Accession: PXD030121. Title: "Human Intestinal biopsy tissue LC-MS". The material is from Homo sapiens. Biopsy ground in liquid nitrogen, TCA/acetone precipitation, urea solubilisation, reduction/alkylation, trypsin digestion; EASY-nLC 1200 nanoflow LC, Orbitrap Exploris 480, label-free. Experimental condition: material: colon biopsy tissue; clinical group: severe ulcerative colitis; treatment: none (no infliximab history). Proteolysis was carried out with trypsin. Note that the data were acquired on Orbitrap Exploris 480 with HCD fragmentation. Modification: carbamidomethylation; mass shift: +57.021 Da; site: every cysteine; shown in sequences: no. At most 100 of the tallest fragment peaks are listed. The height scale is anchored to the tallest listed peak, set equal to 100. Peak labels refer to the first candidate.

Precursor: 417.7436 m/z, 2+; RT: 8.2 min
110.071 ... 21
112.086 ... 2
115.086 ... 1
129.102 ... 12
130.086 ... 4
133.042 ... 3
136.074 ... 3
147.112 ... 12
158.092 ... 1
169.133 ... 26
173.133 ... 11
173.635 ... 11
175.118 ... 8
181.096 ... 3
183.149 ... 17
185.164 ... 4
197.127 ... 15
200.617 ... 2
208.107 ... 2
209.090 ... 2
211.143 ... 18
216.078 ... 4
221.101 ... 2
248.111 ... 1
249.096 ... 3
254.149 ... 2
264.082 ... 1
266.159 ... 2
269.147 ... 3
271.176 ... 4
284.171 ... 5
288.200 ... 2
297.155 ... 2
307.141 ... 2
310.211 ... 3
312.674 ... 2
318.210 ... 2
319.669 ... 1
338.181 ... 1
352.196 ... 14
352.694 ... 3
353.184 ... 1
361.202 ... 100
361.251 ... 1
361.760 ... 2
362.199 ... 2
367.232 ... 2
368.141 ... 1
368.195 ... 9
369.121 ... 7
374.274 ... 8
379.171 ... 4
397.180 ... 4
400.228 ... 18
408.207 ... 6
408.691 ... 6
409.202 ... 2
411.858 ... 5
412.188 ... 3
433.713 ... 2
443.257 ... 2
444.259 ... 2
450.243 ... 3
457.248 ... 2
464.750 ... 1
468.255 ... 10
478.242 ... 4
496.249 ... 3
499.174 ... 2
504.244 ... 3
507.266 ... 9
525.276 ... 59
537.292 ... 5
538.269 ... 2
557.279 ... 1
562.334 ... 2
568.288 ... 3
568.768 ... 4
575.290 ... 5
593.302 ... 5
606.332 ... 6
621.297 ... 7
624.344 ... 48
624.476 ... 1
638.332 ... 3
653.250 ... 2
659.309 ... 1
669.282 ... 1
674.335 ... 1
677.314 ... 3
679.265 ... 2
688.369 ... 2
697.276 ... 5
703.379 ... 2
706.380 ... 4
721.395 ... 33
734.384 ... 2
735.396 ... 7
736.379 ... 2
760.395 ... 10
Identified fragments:
147.112: y1
284.171: y2
468.255: y4
525.276: y5
624.344: y6
312.674: y6++
721.395: y7
361.202: y7++
211.143: b2
310.211: b3
367.232: b4
688.369: b7
129.102: y1-H2O
130.086: y1-NH3
266.159: y2-H2O
450.243: y4-H2O
507.266: y5-H2O
606.332: y6-H2O
703.379: y7-H2O
352.196: y7-H2O++
183.149: a2
169.133: int PV-CO
197.127: int PV
254.149: int PVG
379.171: int GPSH
575.290: int PVGPSH
110.071: imm. H
Suggested sequence: LPVGPSHK (near certain)
Mods: none | Intensity explained: 63% | Bonds covered: 6 of 7 | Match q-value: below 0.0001 | Source protein: NADH dehydrogenase [ubiquinone] 1 alpha subcomplex subunit 7 (NDUFA7, O95182) | Species: Homo sapiens | Order not shown by the fragments: P5-S6